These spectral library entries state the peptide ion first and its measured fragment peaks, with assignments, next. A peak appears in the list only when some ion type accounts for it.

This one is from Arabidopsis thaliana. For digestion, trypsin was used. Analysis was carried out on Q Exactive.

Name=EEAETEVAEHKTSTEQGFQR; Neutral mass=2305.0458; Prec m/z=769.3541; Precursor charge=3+
m/z	RA	Ion
175.119	14	y1
201.087	24	internal-EA
231.097	71	a2
241.081	22	b2-H2O
259.091	52	b2
312.117	45	b3-H2O
507.269	20	y4
635.324	13	y5
659.826	17	y11^2
759.869	42	y13^2
809.403	57	y14^2
865.414	21	y7
873.930	21	y15^2
924.446	100	y16^2
952.443	49	y8
988.957	24	y17^2
1024.491	75	y18^2
1053.489	80	y9
P(correct): 99%

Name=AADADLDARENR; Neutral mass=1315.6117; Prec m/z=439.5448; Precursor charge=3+
m/z	RA	Ion
102.056	9	immonium E
115.087	72	a2
143.082	37	b2
159.077	8	internal-AD-CO
187.071	12	internal-AD
289.162	29	y2
323.176	68	y5^2
437.229	28	y7^2
494.743	30	y8^2
530.268	56	y9^2
587.776	100	y10^2
623.294	13	y11^2
623.800	15	y11^2 13C
P(correct): 99%